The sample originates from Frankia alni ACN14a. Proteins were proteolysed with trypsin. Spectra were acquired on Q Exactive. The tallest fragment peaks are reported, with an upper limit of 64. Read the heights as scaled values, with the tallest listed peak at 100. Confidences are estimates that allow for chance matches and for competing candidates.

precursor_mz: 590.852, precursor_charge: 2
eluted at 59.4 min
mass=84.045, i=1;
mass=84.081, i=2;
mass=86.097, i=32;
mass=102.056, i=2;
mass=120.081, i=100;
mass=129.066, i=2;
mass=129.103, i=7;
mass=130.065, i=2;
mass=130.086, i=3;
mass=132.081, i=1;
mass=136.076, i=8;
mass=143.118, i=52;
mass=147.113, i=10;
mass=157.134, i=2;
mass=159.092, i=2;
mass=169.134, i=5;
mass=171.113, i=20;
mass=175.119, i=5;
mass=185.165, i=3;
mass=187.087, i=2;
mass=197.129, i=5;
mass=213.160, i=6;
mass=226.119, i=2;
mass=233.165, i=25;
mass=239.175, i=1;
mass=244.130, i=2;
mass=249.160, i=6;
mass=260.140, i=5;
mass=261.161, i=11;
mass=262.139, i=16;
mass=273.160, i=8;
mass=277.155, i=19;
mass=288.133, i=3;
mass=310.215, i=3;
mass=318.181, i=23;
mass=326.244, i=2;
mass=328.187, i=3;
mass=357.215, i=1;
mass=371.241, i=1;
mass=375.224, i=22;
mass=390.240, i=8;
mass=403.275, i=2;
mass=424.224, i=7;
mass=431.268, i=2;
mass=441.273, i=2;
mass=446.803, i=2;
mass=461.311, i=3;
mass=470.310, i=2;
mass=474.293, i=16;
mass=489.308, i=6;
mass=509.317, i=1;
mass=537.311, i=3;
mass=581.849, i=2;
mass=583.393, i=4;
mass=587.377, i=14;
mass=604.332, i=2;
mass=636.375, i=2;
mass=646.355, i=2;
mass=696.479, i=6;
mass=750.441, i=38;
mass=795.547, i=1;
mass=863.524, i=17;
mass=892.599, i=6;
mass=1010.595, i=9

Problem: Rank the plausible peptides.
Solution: GLFLYLVLDK [very strong]

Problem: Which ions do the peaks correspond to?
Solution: 84.081 [K-NH3 immonium], 86.097 [L/I immonium], 120.081 [F immonium], 129.103 [y1-H2O], 130.086 [y1-NH3], 136.076 [Y immonium], 143.118 [a2], 147.113 [y1], 171.113 [b2], 185.165 [int(LV-CO)], 213.160 [int(LV)], 233.165 [int(LF-CO)], 244.130 [y2-H2O], 249.160 [int(LY-CO)], 261.161 [int(LF)], 262.139 [y2], 277.155 [int(LY)], 318.181 [b3], 326.244 [int(LVL)], 328.187 [int(VLD)], 357.215 [y3-H2O], 375.224 [y3], 390.240 [int(LYL)], 424.224 [int(FLY)], 431.268 [b4], 441.273 [int(LVLD)], 474.293 [y4], 489.308 [int(LYLV)], 537.311 [int(LFLY)], 581.849 [precursor-H2O²⁺], 587.377 [y5], 750.441 [y6], 863.524 [y7], 1010.595 [y8]

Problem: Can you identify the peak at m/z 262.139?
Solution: m/z 262.139 is y2: the last 2 residues (DK), charge 1+.

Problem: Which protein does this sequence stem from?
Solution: Uncharacterized protein (FRAAL5638, Q0RE41), residues 82 to 91.

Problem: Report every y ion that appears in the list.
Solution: y1, y2, y3, y4, y5, y6, y7 and y8.